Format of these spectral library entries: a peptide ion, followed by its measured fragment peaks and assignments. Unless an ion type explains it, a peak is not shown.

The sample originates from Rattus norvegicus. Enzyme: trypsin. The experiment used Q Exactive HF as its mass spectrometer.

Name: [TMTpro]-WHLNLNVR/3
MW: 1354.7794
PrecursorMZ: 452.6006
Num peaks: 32
110.071 36 imm. H
158.092 3 y1-NH3
159.092 6 imm. W
175.119 13 y1
186.124 3 NV-CO internal
200.139 3 LN-CO internal
214.119 3 NV internal
223.155 3 HL-CO internal
228.134 9 LN internal
251.150 3 HL internal
257.161 3 y2-NH3
274.187 3 y2
305.215 9 tag ion
342.177 3 NLN internal
371.204 6 y3-NH3
388.231 7 y3
463.299 11 a1
491.294 22 b1
501.314 15 y4
600.358 100 a2
615.357 64 y5
628.353 40 b2
711.416 4 y6-NH3
728.441 50 y6
741.437 3 b3
827.485 2 a4
848.475 2 y7-NH3
855.480 10 b4
865.500 27 y7
968.566 2 b5
1082.605 2 b6
1355.786 5 precursor
Confidence: 99%

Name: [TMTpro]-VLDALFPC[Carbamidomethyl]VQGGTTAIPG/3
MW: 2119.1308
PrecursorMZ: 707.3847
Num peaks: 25
120.081 52 imm. F
173.092 100 y2
186.087 2 QG internal
228.134 2 VQ internal
230.096 5 PC[Carbamidomethyl]-CO internal
258.091 15 PC[Carbamidomethyl] internal
286.176 2 y3
305.215 5 tag ion
357.159 11 PC[Carbamidomethyl]V internal
376.288 3 a1
404.283 13 b1
485.218 15 PC[Carbamidomethyl]VQ internal
517.367 6 b2
542.239 3 PC[Carbamidomethyl]VQG internal
599.259 2 PC[Carbamidomethyl]VQGG internal
632.394 32 b3
675.435 3 a4
703.431 65 b4
788.520 9 a5
816.515 98 b5
935.589 12 a6
963.583 90 b6
1220.669 5 b8
1319.735 4 b9
1504.812 3 b11
Confidence: 99%